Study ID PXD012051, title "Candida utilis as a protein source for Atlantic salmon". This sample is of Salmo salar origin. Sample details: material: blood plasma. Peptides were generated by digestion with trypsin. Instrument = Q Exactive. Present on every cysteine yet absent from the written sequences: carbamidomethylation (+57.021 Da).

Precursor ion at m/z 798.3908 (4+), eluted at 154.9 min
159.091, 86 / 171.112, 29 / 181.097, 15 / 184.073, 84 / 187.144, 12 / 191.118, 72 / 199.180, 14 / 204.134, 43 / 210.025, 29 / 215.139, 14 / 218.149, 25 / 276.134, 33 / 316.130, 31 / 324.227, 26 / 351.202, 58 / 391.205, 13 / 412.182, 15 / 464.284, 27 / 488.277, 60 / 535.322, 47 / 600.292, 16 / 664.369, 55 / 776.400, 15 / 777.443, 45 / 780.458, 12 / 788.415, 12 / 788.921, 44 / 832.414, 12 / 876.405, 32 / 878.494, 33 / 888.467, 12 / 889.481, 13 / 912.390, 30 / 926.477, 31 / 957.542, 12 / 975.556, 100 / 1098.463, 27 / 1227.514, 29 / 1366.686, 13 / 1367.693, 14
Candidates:
* AFGYNMDIWEIGIEGKDFEPTIEALFGK (99%)
Calculated monoisotopic mass: 3189.5369 Da
Precursor mass error: -0.9 ppm
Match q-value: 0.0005
Measured neutral mass: 3189.534 Da
Order taken from the database: A1-G3, Y4-I8, I11-E14, G15-K16, D17-E19, G27-K28
Peak assignments:
- 159.09: imm. W
- 171.11: internal IG
- 187.14: internal TI-CO
- 191.12: a2
- 204.13: y2
- 215.14: internal TI
- 276.13: b3
- 316.13: internal WE
- 351.20: y3
- 464.28: y4
- 488.28: y9++
- 535.32: y5
- 664.37: y6
- 776.40: y14++
- 777.44: y7
- 832.41: y15-NH3++
- 878.49: y8
- 888.47: y16-H2O++
- 912.39: b8
- 957.54: y9-H2O
- 975.56: y9
- 1098.46: b9
- 1227.51: b10
- 1366.69: y12
- 1367.69: y24-H2O++